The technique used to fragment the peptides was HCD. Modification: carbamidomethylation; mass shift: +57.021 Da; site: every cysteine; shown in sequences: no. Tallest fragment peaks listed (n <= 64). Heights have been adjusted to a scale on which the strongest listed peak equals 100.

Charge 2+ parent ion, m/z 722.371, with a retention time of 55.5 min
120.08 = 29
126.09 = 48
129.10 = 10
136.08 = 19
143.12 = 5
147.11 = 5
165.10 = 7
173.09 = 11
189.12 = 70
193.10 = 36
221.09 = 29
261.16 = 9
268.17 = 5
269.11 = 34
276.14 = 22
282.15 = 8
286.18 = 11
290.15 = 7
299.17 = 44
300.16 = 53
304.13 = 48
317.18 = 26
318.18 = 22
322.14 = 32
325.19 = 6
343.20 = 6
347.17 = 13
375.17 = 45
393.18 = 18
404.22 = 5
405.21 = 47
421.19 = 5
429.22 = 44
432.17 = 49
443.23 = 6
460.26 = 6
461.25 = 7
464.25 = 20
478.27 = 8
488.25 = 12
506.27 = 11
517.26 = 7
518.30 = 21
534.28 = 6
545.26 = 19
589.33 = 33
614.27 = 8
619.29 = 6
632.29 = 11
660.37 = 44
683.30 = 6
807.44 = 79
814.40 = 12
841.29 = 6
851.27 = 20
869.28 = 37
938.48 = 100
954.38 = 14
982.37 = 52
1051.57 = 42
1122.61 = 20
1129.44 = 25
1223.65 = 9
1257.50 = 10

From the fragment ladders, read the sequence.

Precursor record: m/z 722.371 | charge 2+ | neutral mass 1442.727 Da.

y series, read from the C-terminus, starting from water plus a proton (19.018):
y1 147.11: +128.09 = K
y2 261.16: +114.05 = N
y3 318.18: +57.02 = G
y4 405.21: +87.03 = S
y5 518.30: +113.09 = L/I
y6 589.33: +71.03 = A
y7 660.37: +71.04 = A
y8 807.44: +147.07 = F
y9 938.48: +131.04 = M
y10 1051.57: +113.09 = L/I
y11 1122.61: +71.04 = A
y12 1223.65: +101.04 = T
Gap from the last y ion to MH+: 220.08 = a gap that fits G + Y (order open)

Starting from a proton (1.007), the b series reads from the N-terminus:
b2 221.09: +220.08 = a gap that fits G + Y (order open)
b3 322.14: +101.05 = T
b4 393.18: +71.04 = A

Reading, N- to C-terminus: (220.08 Da)TALMFAALSGNK (unresolved stretches are given as masses). Any L could be I.

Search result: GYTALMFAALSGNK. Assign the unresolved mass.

GY weighs 220.085, for the gap of 220.08.
The peptide's calculated mass is 1442.723 Da.

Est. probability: 99%
Assignments: 120.08 is immonium F | 129.10 is y1-18 | 136.08 is immonium Y | 147.11 is y1 | 173.09 is internal-TA | 193.10 is a2 | 221.09 is b2 | 261.16 is y2 | 268.17 is internal-TAL-18 | 286.18 is internal-TAL | 290.15 is internal-FAA | 304.13 is b3-18 | 318.18 is y3 | 322.14 is b3 | 343.20 is internal-AALS | 375.17 is b4-18 | 393.18 is b4 | 404.22 is y8^2 | 405.21 is y4 | 421.19 is internal-MFAA | 488.25 is b5-18 | 518.30 is y5 | 589.33 is y6 | 619.29 is b6-18 | 660.37 is y7 | 807.44 is y8 | 938.48 is y9 | 1051.57 is y10 | 1122.61 is y11 | 1223.65 is y12